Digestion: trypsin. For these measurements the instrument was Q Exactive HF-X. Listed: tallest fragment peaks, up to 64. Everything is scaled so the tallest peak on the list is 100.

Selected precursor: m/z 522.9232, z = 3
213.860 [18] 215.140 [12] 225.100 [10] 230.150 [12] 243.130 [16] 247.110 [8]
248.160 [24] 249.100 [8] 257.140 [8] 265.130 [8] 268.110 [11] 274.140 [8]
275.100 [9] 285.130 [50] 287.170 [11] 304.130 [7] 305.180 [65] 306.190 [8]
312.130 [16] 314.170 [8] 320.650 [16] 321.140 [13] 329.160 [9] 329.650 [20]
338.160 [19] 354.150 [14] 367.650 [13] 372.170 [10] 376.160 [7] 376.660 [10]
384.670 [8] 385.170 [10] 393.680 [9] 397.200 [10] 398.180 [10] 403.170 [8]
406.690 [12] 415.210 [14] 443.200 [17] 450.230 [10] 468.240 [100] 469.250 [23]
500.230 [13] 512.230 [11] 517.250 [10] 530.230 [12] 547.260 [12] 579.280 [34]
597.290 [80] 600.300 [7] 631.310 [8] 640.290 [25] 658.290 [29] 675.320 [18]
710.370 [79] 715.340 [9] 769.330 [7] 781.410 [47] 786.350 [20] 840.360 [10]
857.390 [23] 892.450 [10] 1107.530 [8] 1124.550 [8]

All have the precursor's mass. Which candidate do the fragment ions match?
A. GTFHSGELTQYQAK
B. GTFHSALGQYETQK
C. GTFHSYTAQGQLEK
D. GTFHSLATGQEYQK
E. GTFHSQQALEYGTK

E, that is, GTFHSQQALEYGTK.

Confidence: confident
Annotated peaks:
mz,ion
468.240,y4
597.290,y5
710.370,y6
305.180,y3
781.410,y7
579.280,y5-H2O
658.290,b6
640.290,b6-H2O
248.160,y2
857.390,b8
786.350,b7
329.650,b6^2
443.200,b4
320.650,b6-H2O^2
415.210,a4
321.140,b6-NH3^2
230.150,y2-H2O
530.230,b5
287.170,y3-H2O
512.230,b5-H2O
385.170,b7-NH3^2
450.230,y4-H2O
517.250,prec-NH3^3
840.360,b8-NH3
892.450,y8-NH3
393.680,b7^2
1124.550,y10
384.670,b7-H2O^2
631.310,y11^2
1107.530,y10-NH3
314.170,ALE internal
769.330,b7-NH3